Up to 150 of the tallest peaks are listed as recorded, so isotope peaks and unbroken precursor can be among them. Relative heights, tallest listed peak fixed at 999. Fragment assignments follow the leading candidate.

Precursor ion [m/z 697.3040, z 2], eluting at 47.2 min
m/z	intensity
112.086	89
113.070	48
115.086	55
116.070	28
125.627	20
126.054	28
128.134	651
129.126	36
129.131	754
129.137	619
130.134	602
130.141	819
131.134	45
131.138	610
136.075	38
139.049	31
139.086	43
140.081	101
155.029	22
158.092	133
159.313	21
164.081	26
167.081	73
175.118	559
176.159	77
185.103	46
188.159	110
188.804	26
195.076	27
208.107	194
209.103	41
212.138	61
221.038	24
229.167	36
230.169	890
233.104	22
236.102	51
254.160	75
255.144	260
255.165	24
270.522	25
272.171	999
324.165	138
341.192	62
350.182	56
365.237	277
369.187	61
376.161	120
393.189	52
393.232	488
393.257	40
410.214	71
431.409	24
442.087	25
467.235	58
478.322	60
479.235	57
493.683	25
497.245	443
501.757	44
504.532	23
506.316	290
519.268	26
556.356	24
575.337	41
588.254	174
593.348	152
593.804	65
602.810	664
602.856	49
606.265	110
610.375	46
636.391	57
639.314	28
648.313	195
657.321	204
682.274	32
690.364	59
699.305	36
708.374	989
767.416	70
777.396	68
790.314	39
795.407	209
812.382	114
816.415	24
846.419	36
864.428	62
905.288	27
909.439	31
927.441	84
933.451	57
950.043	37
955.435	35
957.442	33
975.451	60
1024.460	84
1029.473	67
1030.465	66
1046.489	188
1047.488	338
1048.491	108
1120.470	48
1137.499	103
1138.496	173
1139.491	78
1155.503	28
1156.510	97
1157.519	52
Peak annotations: 175.118 y1 +R, 272.171 y2 +P, 393.232 b1 +(+229.16)-Y, 506.316 b2 +L, 593.348 b3 +S, 708.374 b4 +D, 795.407 b5 +S, 955.435 b6 +C(+57.02), 158.092 y1-NH3, 254.160 y2-H2O, 255.144 y2-NH3, 341.192 y3-H3PO4, 588.254 y5-H3PO4, 790.314 y7-H3PO4, 575.337 b3-H2O, 690.364 b4-H2O, 777.396 b5-H2O, 1024.460 b7-H3PO4, 365.237 a1, 478.322 a2, 767.416 a5, 927.441 a6, 648.313 prec-H3PO4(2+), 112.086 imm R-NH3, 136.075 imm Y, 230.169 intact tag, 128.134 tag reporter, 129.126 tag reporter, 129.131 tag reporter, 129.137 tag reporter, 130.134 tag reporter, 130.141 tag reporter, 131.134 tag reporter, 131.138 tag reporter, 255.165 y2-H2O 13C
Best match: (+229.16)-YLSDSC(+57.02)S(+79.97)PR (secure)
Calculated monoisotopic mass: 1392.5948 Da
Intensity explained: 65%
Cleavages seen: 8 of 8
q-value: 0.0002
Protein match: Conserved oligomeric Golgi complex subunit 7 (COG7, P83436)
Location: 500-508
Species: Homo sapiens
Neutral mass: 1392.593 Da
Residues the ladder does not order: none

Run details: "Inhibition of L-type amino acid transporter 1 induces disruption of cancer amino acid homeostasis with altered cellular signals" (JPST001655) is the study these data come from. Sampled organism(s): Homo sapiens. Protease: trypsin. Analysis was carried out on Q Exactive.